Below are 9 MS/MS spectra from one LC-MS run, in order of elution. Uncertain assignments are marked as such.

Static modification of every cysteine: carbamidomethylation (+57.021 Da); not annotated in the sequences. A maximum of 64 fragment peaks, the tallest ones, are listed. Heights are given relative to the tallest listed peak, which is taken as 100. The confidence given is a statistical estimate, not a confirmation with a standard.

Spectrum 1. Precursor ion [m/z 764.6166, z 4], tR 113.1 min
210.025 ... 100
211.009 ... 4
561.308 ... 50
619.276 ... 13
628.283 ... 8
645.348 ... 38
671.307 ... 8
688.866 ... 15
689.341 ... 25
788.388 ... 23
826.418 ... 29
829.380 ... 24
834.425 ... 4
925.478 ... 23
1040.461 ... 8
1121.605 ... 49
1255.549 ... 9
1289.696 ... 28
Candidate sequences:
1) RVGDQDTGPNTGGMGAYSPAPVVTADVHQR as its M+2 isotope 90%
Backbone bonds with an ion: 10 of 29; Taxon: Pseudomonas putida
Assigned peaks:
210.025 ... 100 ?
211.009 ... 4 ?
561.308 ... 50 y10++
619.276 ... 13 b13-H2O++
628.283 ... 8 b13++
645.348 ... 38 y12++
671.307 ... 8 b6
688.866 ... 15 y13++
689.341 ... 25 ?
788.388 ... 23 ?
826.418 ... 29 y7
829.380 ... 24 b8
834.425 ... 4 y16++
925.478 ... 23 y8
1040.461 ... 8 b10
1121.605 ... 49 y10
1255.549 ... 9 b13
1289.696 ... 28 y12

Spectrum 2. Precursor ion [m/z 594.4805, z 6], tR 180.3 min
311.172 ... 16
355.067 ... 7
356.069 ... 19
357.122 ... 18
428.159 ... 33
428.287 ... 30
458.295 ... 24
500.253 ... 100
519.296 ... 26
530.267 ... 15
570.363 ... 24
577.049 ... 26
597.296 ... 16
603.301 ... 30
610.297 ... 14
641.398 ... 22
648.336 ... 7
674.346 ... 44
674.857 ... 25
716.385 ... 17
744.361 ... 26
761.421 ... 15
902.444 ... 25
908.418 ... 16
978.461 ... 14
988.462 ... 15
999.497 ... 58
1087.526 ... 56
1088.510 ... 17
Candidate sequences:
1) TPAAQQFYAPAPMAAAPAAAPVAAAAPAAEATAAAPALK as its M+3 isotope 60%
Assigned peaks:
311.172 ... 16 ?
355.067 ... 7 ?
356.069 ... 19 ?
357.122 ... 18 ?
428.159 ... 33 ?
428.287 ... 30 y4
458.295 ... 24 ?
500.253 ... 100 ?
519.296 ... 26 ?
530.267 ... 15 ?
570.363 ... 24 y6
577.049 ... 26 ?
597.296 ... 16 b6
603.301 ... 30 ?
610.297 ... 14 ?
641.398 ... 22 y7
648.336 ... 7 ?
674.346 ... 44 ?
674.857 ... 25 ?
716.385 ... 17 ?
744.361 ... 26 b7
761.421 ... 15 ?
902.444 ... 25 ?
908.418 ... 16 ?
978.461 ... 14 b9
988.462 ... 15 ?
999.497 ... 58 ?
1087.526 ... 56 ?
1088.510 ... 17 ?

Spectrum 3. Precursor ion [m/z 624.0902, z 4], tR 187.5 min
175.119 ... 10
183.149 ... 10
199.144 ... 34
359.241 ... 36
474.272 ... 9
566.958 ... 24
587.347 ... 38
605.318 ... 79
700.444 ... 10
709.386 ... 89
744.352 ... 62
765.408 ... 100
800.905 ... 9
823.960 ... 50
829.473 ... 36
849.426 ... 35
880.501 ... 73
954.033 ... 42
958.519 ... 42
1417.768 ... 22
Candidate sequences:
1) VVGSDQFLTKPFSKEELLDAIR as its M+1 isotope 99%
Backbone bonds with an ion: 12 of 21; Taxon: Pseudomonas putida
Assigned peaks:
175.119 ... 10 y1
183.149 ... 10 ?
199.144 ... 34 b2
359.241 ... 36 y3
474.272 ... 9 y4
566.958 ... 24 ?
587.347 ... 38 y5
605.318 ... 79 ?
700.444 ... 10 y6
709.386 ... 89 y12++
744.352 ... 62 ?
765.408 ... 100 y20+++
800.905 ... 9 ?
823.960 ... 50 y14++
829.473 ... 36 y7
849.426 ... 35 ?
880.501 ... 73 y15++
954.033 ... 42 y16++
958.519 ... 42 y8
1417.768 ... 22 y12

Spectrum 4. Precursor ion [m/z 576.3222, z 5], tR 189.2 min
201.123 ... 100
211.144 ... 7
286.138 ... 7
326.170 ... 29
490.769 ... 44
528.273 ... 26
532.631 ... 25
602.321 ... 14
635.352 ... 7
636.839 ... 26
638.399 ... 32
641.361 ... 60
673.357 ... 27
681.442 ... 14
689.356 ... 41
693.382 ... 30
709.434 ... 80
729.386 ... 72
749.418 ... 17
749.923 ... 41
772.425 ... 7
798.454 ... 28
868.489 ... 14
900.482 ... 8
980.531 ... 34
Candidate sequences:
1) RIEELVGAPIDIISTGPDRNETIVLR as its M+1 isotope 60%
Assigned peaks:
201.123 ... 100 ?
211.144 ... 7 ?
286.138 ... 7 ?
326.170 ... 29 PID internal
490.769 ... 44 ?
528.273 ... 26 b4
532.631 ... 25 ?
602.321 ... 14 ?
635.352 ... 7 y11++
636.839 ... 26 ?
638.399 ... 32 ?
641.361 ... 60 b5
673.357 ... 27 ?
681.442 ... 14 ?
689.356 ... 41 ?
693.382 ... 30 ?
709.434 ... 80 ?
729.386 ... 72 y13++
749.418 ... 17 ?
749.923 ... 41 ?
772.425 ... 7 ?
798.454 ... 28 ?
868.489 ... 14 b8
900.482 ... 8 ?
980.531 ... 34 ?

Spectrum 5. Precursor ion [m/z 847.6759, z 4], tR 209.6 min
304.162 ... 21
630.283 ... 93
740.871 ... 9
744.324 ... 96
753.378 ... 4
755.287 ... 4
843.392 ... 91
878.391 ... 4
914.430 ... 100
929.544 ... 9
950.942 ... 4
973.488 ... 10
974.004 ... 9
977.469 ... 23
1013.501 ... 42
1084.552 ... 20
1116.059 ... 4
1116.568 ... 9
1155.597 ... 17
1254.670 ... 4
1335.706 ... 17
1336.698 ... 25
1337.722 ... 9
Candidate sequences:
1) TAEGQDYLVVATTRPETLLGDAAVAVNPNDER as its M+2 isotope 90%
Backbone bonds with an ion: 12 of 31; Taxon: Pseudomonas putida
Assigned peaks:
304.162 ... 21 y2
630.283 ... 93 y5
740.871 ... 9 ?
744.324 ... 96 y6
753.378 ... 4 b14++
755.287 ... 4 ?
843.392 ... 91 y7
878.391 ... 4 b8
914.430 ... 100 y8
929.544 ... 9 ?
950.942 ... 4 ?
973.488 ... 10 b18++
974.004 ... 9 ?
977.469 ... 23 b9
1013.501 ... 42 y9
1084.552 ... 20 y10
1116.059 ... 4 b21++
1116.568 ... 9 b21++ isotope
1155.597 ... 17 y11
1254.670 ... 4 y24++
1335.706 ... 17 ?
1336.698 ... 25 ?
1337.722 ... 9 ?

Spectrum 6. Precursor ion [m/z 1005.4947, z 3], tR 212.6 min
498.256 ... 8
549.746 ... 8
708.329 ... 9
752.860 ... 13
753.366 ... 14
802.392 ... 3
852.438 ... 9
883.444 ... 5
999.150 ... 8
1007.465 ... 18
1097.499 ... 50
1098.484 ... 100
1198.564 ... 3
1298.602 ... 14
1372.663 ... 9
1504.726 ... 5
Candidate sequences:
1) KTAEDYLGEPVTEAVITVPAYFN(deam)DSQR 40%
2) KTAEDYLGEPVTEAVITVPAYFNDSQ(deam)R 15%
Localization is not certain.
Assigned peaks (best match):
498.256 ... 8 PVTEA internal
549.746 ... 8 y9++
708.329 ... 9 ?
752.860 ... 13 b14++
753.366 ... 14 b14++ isotope
802.392 ... 3 b15++
852.438 ... 9 ?
883.444 ... 5 ?
999.150 ... 8 ?
1007.465 ... 18 b9
1097.499 ... 50 ?
1098.484 ... 100 y9
1198.564 ... 3 ?
1298.602 ... 14 y11
1372.663 ... 9 ?
1504.726 ... 5 b14

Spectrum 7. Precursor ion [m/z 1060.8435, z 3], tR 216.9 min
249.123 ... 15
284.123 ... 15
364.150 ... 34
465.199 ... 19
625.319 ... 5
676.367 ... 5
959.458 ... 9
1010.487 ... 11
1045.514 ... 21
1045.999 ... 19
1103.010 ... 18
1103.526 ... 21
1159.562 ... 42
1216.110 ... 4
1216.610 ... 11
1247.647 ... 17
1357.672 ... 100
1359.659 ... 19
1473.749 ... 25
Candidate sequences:
1) VETHNHPTAIAPFSGASTGSGGEIRDEGATGR as its M+1 isotope 60%
Assigned peaks:
249.123 ... 15 ?
284.123 ... 15 ?
364.150 ... 34 ?
465.199 ... 19 ?
625.319 ... 5 ?
676.367 ... 5 ?
959.458 ... 9 ?
1010.487 ... 11 b21++
1045.514 ... 21 ?
1045.999 ... 19 ?
1103.010 ... 18 ?
1103.526 ... 21 y10
1159.562 ... 42 ?
1216.110 ... 4 ?
1216.610 ... 11 ?
1247.647 ... 17 ?
1357.672 ... 100 ?
1359.659 ... 19 ?
1473.749 ... 25 ?

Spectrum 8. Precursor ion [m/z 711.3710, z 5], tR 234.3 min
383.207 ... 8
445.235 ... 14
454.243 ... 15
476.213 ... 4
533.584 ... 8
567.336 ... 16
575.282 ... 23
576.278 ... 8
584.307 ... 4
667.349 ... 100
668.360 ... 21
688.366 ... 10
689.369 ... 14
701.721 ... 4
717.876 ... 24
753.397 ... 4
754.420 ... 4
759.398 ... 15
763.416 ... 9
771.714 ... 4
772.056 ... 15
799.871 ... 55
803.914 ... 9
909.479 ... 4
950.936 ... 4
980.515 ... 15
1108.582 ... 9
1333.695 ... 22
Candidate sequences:
1) AFADAVIAYEPVWAIGTGLTATPQQAQDVHAAIR as its M+1 isotope 90%
Backbone bonds with an ion: 12 of 33; Taxon: Pseudomonas putida
Assigned peaks:
383.207 ... 8 PVW internal
445.235 ... 14 y12+++
454.243 ... 15 PVWA internal
476.213 ... 4 b5
533.584 ... 8 ?
567.336 ... 16 y5
575.282 ... 23 b6
576.278 ... 8 ?
584.307 ... 4 ?
667.349 ... 100 y12++
668.360 ... 21 ?
688.366 ... 10 b7
689.369 ... 14 b7 isotope
701.721 ... 4 ?
717.876 ... 24 y13++
753.397 ... 4 y14++
754.420 ... 4 ?
759.398 ... 15 b8
763.416 ... 9 y7-H2O
771.714 ... 4 ?
772.056 ... 15 ?
799.871 ... 55 ?
803.914 ... 9 y15++
909.479 ... 4 y8
950.936 ... 4 ?
980.515 ... 15 y9
1108.582 ... 9 y10
1333.695 ... 22 y12

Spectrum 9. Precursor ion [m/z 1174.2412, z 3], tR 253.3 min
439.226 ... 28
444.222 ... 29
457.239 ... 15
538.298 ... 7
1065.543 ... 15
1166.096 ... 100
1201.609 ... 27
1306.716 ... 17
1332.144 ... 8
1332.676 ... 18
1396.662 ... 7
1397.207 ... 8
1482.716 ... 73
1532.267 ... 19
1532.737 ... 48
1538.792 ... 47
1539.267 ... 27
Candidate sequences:
1) GLNTAVGDEGGFAPNLASNEDALGAIAEAVEKAGYK as its M+1 isotope 55%
Assigned peaks:
439.226 ... 28 b5-H2O
444.222 ... 29 ?
457.239 ... 15 b5
538.298 ... 7 b6-H2O
1065.543 ... 15 y10
1166.096 ... 100 y23++
1201.609 ... 27 y24++
1306.716 ... 17 y13
1332.144 ... 8 y27++
1332.676 ... 18 ?
1396.662 ... 7 ?
1397.207 ... 8 ?
1482.716 ... 73 y30++
1532.267 ... 19 y31++
1532.737 ... 48 b32-H2O++
1538.792 ... 47 ?
1539.267 ... 27 ?

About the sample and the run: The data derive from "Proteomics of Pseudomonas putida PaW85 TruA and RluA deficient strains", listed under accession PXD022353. Material from Pseudomonas putida KT2440 was analysed. Conditions of this sample: strain: PaW85 (KT2440 isogenic); material: whole cells; genotype: wild type; medium: M9 glucose + casamino acids; time: mid-log phase. enzyme=trypsin. Instrument used: LTQ Orbitrap XL.